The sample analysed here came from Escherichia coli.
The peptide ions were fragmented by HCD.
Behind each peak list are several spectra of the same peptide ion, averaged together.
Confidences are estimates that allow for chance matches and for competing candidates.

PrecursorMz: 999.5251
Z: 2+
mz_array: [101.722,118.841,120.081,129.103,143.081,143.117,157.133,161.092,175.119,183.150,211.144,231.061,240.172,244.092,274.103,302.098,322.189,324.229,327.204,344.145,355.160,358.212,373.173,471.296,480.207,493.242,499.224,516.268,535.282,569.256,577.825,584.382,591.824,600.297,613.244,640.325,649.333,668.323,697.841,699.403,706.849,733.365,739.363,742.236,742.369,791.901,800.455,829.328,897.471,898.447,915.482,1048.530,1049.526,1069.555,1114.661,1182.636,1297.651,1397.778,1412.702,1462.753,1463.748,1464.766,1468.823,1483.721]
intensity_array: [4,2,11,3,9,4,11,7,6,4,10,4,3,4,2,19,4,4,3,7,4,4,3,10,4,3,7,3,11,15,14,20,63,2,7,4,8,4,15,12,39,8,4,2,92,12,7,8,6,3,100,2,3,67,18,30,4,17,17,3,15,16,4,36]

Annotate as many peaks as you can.
y2 161.092 | b2 211.144 | b3 324.229 | b4 471.296 | b5 584.382 | b6 699.403 | b7 800.455 | b8 915.482 | b10 1069.555 | b11 1182.636 | b12 1297.651 | b13 1412.702 | b14 1483.721 | y2-H2O 143.081 | y4-H2O 327.204 | b8-H2O 897.471 | a2 183.150 | internal DD 231.061 | internal DDA 302.098 | internal IDD 344.145 | internal PIF 358.212 | internal PGIDDA 569.256 | imm. F 120.081

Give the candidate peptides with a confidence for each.
LPIFLDTDPGIDDAVAIAAA (95%)